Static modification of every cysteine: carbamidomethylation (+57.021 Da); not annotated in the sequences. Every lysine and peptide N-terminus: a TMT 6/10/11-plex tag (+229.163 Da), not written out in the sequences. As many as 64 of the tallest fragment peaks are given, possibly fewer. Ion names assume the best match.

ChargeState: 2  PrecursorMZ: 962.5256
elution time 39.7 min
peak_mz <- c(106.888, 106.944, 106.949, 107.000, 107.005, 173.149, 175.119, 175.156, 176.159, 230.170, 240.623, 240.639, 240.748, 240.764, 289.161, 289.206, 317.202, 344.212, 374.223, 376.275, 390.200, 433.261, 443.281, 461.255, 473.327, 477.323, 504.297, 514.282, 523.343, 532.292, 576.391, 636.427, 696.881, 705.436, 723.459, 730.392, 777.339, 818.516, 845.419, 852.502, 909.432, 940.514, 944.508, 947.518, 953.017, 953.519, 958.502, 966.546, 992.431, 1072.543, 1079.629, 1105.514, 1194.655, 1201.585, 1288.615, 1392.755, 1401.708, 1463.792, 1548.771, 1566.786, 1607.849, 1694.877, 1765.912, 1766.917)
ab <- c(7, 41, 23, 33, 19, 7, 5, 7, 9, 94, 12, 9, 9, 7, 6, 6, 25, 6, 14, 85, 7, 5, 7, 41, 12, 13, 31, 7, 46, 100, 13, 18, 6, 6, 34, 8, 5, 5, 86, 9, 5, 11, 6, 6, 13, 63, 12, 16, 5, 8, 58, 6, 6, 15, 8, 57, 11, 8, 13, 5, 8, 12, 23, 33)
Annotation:
230.170,tag ion
289.206,a1
317.202,b1
374.223,b2
376.275,y1
433.261,a3
461.255,b3
504.297,a4
514.282,b4-H2O
523.343,y2
532.292,b4
636.427,y3
696.881,y10 2+
723.459,y4
730.392,b6
845.419,b7
852.502,y5
953.519,prec-H2O 2+
958.502,b8
966.546,y6
1072.543,b9
1079.629,y7
1194.655,y8
1201.585,b10
1288.615,b11
1392.755,y10
1401.708,b12
1463.792,y11
1548.771,b13
1607.849,y13
Potential peptides:
1) SGSAPTDLNESLFK (near certain, 99%)
Chemical formula: C79[13C]8H140N18[15N]2O28
Calculated mass: 1923.0355 Da
Precursor mass error: +0.6 ppm
Explained intensity: 70%
Bonds covered: 12 of 13
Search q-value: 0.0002
Protein match: DNA-directed RNA polymerase subunit alpha (rpoA, A0A6P1ZEJ3)
Residues: 252-265
Neutral mass: 1923.037 Da
Residues whose order the peaks leave open: P5-T6

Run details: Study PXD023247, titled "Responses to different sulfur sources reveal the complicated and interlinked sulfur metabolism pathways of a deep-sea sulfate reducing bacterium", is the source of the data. Sample origin: Oceanidesulfovibrio marinus. Recorded for this sample: run type: fraction series; strain: CS1; material: cells. The protease here was trypsin. Fragment spectra were generated by HCD and measured on Q Exactive Plus.